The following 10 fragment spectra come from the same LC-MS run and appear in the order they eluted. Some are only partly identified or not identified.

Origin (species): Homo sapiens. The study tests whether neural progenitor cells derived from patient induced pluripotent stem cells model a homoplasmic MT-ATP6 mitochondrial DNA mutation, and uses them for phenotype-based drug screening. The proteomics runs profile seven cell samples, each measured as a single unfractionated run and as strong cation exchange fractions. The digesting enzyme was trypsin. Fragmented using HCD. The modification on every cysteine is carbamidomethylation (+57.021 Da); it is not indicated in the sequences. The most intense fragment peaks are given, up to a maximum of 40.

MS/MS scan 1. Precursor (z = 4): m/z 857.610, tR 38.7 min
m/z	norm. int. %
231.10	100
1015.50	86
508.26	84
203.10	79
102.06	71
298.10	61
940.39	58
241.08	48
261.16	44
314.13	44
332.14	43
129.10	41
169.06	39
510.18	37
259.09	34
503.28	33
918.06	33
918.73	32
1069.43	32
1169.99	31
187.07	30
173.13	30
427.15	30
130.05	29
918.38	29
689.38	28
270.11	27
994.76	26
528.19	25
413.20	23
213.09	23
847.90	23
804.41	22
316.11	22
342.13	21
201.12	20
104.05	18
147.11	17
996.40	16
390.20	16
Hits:
- EGEETEGSEEDDKENDKTEEMPNDSVLENK picked at isotope +1 | 90%
Neutral mass: 3426.411 Da (M+1 peak)
Peak labels:
- 147.11: y1
- 261.16: y2
- 390.20: y3
- 503.28: y4
- 689.38: y6
- 804.41: y7
- 1015.50: y9
- 508.26: y9++
- 918.06: y24+++
- 994.76: y26+++
- 187.07: b2
- 316.11: b3
- 129.10: y1-H2O
- 169.06: b2-H2O
- 298.10: b3-H2O
- 427.15: b4-H2O
- 528.19: b5-H2O
- 102.06: a1
- 203.10: internal-ET-CO
- 213.09: internal-ET-H2O
- 231.10: internal-ET
- 241.08: internal-EE-H2O
- 259.09: internal-EE
- 104.05: immonium M

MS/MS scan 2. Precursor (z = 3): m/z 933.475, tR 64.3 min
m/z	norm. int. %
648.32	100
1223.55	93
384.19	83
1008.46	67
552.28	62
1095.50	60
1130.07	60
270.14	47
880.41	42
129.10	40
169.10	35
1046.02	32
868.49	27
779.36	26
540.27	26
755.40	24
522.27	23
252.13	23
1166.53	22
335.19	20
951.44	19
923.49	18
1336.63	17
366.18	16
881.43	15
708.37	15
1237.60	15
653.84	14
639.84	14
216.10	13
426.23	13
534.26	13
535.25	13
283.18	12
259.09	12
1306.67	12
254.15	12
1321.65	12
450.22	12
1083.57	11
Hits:
- GVPATNPAPGKGTGSGLIGASGATMPTDTSK | 99%
Neutral mass: 2797.403 Da
Peak labels:
- 335.19: y3
- 450.22: y4
- 648.32: y6
- 779.36: y7
- 880.41: y8
- 951.44: y9
- 1008.46: y10
- 1095.50: y11
- 1166.53: y12
- 1223.55: y13
- 1336.63: y14
- 1046.02: y23++
- 1130.07: y25++
- 1237.60: y27++
- 1321.65: y29++
- 254.15: b3
- 426.23: b5
- 540.27: b6
- 708.37: b8
- 522.27: b6-H2O
- 129.10: a2
- 169.10: internal-PA
- 216.10: internal-TN
- 252.13: internal-PAT-H2O
- 270.14: internal-PAT
- 283.18: internal-PGK
- 384.19: internal-PATN
- 552.28: internal-PATNPA

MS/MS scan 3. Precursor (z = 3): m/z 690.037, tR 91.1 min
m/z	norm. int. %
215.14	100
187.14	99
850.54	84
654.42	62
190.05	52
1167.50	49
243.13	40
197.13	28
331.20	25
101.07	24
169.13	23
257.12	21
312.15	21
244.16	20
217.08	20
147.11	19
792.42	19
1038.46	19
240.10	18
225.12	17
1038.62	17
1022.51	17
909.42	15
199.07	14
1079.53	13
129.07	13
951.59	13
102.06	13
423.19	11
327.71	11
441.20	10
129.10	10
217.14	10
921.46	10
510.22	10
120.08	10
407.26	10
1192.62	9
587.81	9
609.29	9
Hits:
- ELSESVQQQSTPVPLISPK picked at isotope +1 | 90%
Neutral mass: 2067.089 Da (M+1 peak)
Peak labels:
- 147.11: y1
- 244.16: y2
- 331.20: y3
- 654.42: y6
- 327.71: y6++
- 850.54: y8
- 951.59: y9
- 1038.62: y10
- 243.13: b2
- 129.10: y1-H2O
- 225.12: b2-H2O
- 312.15: b3-H2O
- 441.20: b4-H2O
- 102.06: a1
- 215.14: a2
- 169.13: internal-PV-CO
- 197.13: internal-PV
- 199.07: internal-SE-H2O
- 217.08: internal-SE
- 257.12: internal-QQ
- 407.26: internal-PVPL
- 101.07: immonium Q

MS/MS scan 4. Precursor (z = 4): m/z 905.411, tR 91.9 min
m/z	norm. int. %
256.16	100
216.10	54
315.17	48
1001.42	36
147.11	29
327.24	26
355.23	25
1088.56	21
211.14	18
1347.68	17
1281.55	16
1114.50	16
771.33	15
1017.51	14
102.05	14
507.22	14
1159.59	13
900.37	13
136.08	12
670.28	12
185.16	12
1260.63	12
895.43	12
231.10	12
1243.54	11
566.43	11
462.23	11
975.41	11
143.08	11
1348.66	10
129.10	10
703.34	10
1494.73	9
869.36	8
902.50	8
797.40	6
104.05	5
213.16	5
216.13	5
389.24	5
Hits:
- AALVPNEERPMGTGPDPDGLDGN[+0.9840]AELTETYCAEK | 60%
- AALVPN[+0.9840]EERPMGTGPDPDGLDGNAELTETYCAEK | 25%
- AALVPNEERPMGTGPDPDGLDGNAELTETYCAEK picked at isotope +1 | 5%
Neutral mass: 3617.615 Da
Peak labels (first sequence):
- 147.11: y1
- 507.22: y4
- 670.28: y5
- 771.33: y6
- 900.37: y7
- 1001.42: y8
- 1114.50: y9
- 1243.54: y10
- 975.41: y27+++
- 143.08: b2
- 256.16: b3
- 355.23: b4
- 129.10: y1-H2O
- 1348.66: b13-H2O
- 327.24: a4
- 185.16: internal-LV-CO
- 213.16: internal-LV
- 216.10: internal-GTG
- 231.10: internal-TE
- 102.05: immonium E
- 104.05: immonium M
- 136.08: immonium Y

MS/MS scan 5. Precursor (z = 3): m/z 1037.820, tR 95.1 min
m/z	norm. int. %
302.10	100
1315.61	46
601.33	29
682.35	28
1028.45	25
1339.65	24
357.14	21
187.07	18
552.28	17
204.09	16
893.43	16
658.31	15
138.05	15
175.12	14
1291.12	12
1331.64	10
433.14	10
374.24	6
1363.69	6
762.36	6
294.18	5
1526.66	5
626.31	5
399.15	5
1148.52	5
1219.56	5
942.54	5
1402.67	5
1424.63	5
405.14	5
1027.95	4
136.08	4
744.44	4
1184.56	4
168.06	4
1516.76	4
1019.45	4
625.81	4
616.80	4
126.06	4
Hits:
- ADDMPPVQGTVAEHSFLPAEQQGSEDNLK picked at isotope +1 | 90%
Neutral mass: 3110.438 Da (M+1 peak)
Peak labels:
- 374.24: y3
- 762.36: y7
- 1315.61: y12
- 658.31: y12++
- 1291.12: y24++
- 1339.65: y25++
- 187.07: b2
- 302.10: b3
- 433.14: b4
- 405.14: a4
- 294.18: internal-PPV

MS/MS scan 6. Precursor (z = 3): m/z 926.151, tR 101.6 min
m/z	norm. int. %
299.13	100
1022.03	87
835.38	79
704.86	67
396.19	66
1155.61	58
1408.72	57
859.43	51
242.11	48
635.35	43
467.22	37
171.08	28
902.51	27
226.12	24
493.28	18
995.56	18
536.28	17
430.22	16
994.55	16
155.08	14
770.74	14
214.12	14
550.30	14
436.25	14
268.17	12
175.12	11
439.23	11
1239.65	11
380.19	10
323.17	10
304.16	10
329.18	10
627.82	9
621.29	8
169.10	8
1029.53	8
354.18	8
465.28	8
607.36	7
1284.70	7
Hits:
- [+42.0106]-AGAGPAPGLPGAGGPVVPGPGAGIPGKSGEER | 90%
Neutral mass: 2775.431 Da
Peak labels:
- 175.12: y1
- 304.16: y2
- 859.43: y8
- 430.22: y8++
- 1029.53: y10
- 627.82: y13++
- 1408.72: y15
- 704.86: y15++
- 1022.03: y23++
- 1155.61: y26++
- 1239.65: y28++
- 171.08: b2
- 242.11: b3
- 299.13: b4
- 396.19: b5
- 467.22: b6
- 621.29: b8
- 214.12: a3
- 439.23: a6
- 155.08: internal-GP
- 169.10: internal-PA
- 226.12: internal-AGP
- 268.17: internal-PGL
- 323.17: internal-GPAP
- 380.19: internal-PGPGA
- 436.25: internal-PAPGL
- 493.28: internal-PGLPGA

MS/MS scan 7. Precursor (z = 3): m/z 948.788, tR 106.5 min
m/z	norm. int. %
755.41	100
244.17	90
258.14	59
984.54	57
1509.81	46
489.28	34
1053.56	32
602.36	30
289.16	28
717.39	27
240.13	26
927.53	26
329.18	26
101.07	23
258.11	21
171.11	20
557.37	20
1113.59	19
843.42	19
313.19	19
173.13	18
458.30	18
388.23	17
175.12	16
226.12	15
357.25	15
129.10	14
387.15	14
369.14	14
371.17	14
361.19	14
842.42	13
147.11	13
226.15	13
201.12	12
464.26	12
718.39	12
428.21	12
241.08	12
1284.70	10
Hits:
- SIQMNQAENSLQEEQEGPLDLTVNR picked at isotope +1 | 90%
Neutral mass: 2843.342 Da (M+1 peak)
Peak labels:
- 175.12: y1
- 289.16: y2
- 388.23: y3
- 489.28: y4
- 602.36: y5
- 717.39: y6
- 927.53: y8
- 464.26: y8++
- 984.54: y9
- 1113.59: y10
- 201.12: b2
- 329.18: b3
- 173.13: a2
- 369.14: internal-QEE-H2O
- 387.15: internal-QEE
- 101.07: immonium Q

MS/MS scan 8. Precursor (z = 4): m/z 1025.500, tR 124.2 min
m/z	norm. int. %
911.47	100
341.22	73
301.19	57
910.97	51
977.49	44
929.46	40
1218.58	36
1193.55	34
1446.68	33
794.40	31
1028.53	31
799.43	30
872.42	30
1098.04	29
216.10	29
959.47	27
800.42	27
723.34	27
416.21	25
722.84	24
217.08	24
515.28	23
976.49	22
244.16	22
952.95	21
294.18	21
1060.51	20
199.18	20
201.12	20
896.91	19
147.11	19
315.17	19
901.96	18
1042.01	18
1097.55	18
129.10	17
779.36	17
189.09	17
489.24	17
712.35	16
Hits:
- TDPGTATNHQGLPAVDSEILEMPPEKADGVVEGIDVN[+0.9840]GPK | 90%
Neutral mass: 4097.971 Da
Peak labels:
- 147.11: y1
- 244.16: y2
- 301.19: y3
- 416.21: y4
- 515.28: y5
- 800.42: y8
- 929.46: y9
- 1028.53: y10
- 911.47: y18++
- 1098.04: y21++
- 217.08: b2
- 1193.55: b12
- 952.95: b19++
- 129.10: y1-H2O
- 779.36: b16-H2O++
- 189.09: a2
- 216.10: internal-TN
- 315.17: internal-KAD

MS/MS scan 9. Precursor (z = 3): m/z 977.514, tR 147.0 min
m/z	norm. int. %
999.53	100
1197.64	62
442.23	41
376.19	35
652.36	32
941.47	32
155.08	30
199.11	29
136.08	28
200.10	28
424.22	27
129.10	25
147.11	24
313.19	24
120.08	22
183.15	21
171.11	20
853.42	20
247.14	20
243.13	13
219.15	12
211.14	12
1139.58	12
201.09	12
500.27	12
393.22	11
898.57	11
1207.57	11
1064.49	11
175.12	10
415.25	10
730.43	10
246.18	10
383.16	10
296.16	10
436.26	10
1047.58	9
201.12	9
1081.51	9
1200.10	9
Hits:
- QALEPLPQGIQESLNNPTPGDLEEIVK picked at isotope +1 | 90%
Neutral mass: 2929.520 Da (M+1 peak)
Peak labels:
- 147.11: y1
- 246.18: y2
- 730.43: y6
- 999.53: y9
- 500.27: y9++
- 1197.64: y11
- 1139.58: y21++
- 200.10: b2
- 313.19: b3
- 442.23: b4
- 652.36: b6
- 1047.58: b10
- 129.10: y1-H2O
- 296.16: b3-NH3
- 424.22: b4-H2O
- 155.08: internal-PG
- 171.11: internal-GI
- 183.15: internal-PL-CO
- 199.11: internal-PT
- 201.12: internal-SL
- 211.14: internal-PL
- 243.13: internal-LE
- 436.26: internal-PLPQ

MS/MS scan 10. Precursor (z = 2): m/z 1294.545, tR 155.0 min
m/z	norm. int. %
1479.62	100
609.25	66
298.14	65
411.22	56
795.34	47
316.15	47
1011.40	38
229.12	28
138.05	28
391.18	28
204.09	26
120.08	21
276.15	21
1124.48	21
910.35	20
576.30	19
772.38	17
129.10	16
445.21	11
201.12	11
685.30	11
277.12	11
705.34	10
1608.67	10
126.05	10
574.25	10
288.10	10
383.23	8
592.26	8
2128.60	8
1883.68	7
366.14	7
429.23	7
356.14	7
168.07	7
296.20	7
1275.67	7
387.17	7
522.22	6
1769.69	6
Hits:
- DLSLFEDCEPEELTDWSMDEK | 90%
Neutral mass: 2587.075 Da
Peak labels:
- 276.15: y2
- 391.18: y3
- 522.22: y4
- 609.25: y5
- 795.34: y6
- 910.35: y7
- 1011.40: y8
- 1124.48: y9
- 1479.62: y12
- 1608.67: y13
- 229.12: b2
- 316.15: b3
- 429.23: b4
- 576.30: b5
- 705.34: b6
- 129.10: y1-H2O
- 298.14: b3-H2O
- 411.22: b4-H2O
- 201.12: a2
- 277.12: internal-FE
- 356.14: internal-EPE
- 685.30: internal-PEELTD
- 120.08: immonium F